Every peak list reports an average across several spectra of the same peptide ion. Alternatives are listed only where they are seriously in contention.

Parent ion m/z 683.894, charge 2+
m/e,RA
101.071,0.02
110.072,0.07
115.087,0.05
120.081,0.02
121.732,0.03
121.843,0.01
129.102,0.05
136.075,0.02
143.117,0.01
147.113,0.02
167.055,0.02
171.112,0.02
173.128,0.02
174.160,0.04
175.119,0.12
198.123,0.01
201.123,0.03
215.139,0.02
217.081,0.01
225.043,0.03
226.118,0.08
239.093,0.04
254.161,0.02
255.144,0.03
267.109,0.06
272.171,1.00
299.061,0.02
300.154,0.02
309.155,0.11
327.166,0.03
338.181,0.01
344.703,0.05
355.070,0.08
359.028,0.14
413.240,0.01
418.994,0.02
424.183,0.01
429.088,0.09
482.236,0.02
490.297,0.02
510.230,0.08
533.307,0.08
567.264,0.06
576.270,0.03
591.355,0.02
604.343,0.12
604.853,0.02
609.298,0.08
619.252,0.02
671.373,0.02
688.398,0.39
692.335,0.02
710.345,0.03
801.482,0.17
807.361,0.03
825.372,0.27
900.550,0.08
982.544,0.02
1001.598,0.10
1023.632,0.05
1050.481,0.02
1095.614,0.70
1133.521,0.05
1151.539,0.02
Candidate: GLEIILQGRDPR
How sure: 0.90
Competing matches: n/a
Modifications: none; Explained intensity: 39%; From protein: Hydrogenase-1 large chain (hyaB, P0ACD8); Order not shown by the fragments: G1-L2, I5-D10
Peak assignments: 101.071 = Q immonium | 143.117 = a2 | 171.112 = b2 | 175.119 = y1 | 254.161 = y2-H2O | 255.144 = y2-NH3 | 272.171 = y2 | 300.154 = b3 | 413.240 = b4 | 1095.614 = b10

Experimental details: Sample source (organism): Escherichia coli. How were the ions fragmented? By HCD.